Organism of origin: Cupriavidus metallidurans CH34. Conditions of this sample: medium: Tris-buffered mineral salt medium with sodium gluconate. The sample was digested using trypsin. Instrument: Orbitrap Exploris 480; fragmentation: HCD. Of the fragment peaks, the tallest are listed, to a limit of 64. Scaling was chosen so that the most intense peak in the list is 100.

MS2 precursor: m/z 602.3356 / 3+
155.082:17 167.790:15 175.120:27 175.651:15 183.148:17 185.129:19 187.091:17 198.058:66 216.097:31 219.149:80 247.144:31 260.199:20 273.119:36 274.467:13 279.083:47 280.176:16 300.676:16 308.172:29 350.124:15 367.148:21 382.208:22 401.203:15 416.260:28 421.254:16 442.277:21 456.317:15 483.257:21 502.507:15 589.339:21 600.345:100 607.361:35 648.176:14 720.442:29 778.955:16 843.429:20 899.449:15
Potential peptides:
  (+57.02)-HIISVLLENEPGALSR (0.20)
  H(+57.02)IISVLLENEPGALSR (0.15)
  something else (0.65)
The doubt is over which residue is modified.
Fragment annotation for the leading candidate: 175.12 is y1; 280.18 is a2; 300.68 is y6(2+); 308.17 is b2; 421.25 is b3; 589.34 is b5-18; 600.35 is y6; 607.36 is b5; 720.44 is b6; 843.43 is y8